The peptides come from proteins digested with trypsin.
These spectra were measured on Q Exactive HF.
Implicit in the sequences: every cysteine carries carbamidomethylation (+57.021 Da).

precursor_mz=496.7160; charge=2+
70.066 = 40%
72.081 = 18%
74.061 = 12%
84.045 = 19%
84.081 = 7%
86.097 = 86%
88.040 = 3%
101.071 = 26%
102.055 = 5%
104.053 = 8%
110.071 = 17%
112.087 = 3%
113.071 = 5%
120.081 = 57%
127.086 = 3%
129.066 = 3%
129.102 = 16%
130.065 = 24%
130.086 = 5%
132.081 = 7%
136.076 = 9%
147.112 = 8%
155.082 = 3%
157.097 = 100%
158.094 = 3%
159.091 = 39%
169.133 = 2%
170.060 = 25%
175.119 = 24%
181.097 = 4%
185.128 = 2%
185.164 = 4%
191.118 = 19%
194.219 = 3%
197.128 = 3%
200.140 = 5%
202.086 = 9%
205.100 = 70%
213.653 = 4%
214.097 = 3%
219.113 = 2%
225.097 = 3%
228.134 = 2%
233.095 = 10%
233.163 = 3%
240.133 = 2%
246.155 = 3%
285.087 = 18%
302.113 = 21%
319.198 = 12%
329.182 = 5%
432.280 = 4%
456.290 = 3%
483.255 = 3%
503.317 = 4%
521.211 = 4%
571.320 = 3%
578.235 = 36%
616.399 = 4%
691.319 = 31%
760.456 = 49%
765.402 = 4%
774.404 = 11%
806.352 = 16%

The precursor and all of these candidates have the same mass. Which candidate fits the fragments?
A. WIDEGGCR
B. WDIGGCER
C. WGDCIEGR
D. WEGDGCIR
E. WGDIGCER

Answer: B

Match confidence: 0.99
Peak annotations:
y1	175.119
y4	521.211
y5	578.235
y6	691.319
y7	806.352
b2	302.113
y1-NH3	158.094
int(IGG)	228.134
imm E-H2O	84.045
imm L/I	86.097
imm D	88.040
imm E	102.055
imm R-NH3	112.087
imm W	159.091
Likely also present: TMGSLALTAK, 2+, precursor 496.78. Ions: y1 147.112, b2 233.095, y3 319.198, y4 432.280, y5 503.317, y6 616.399, y8 760.456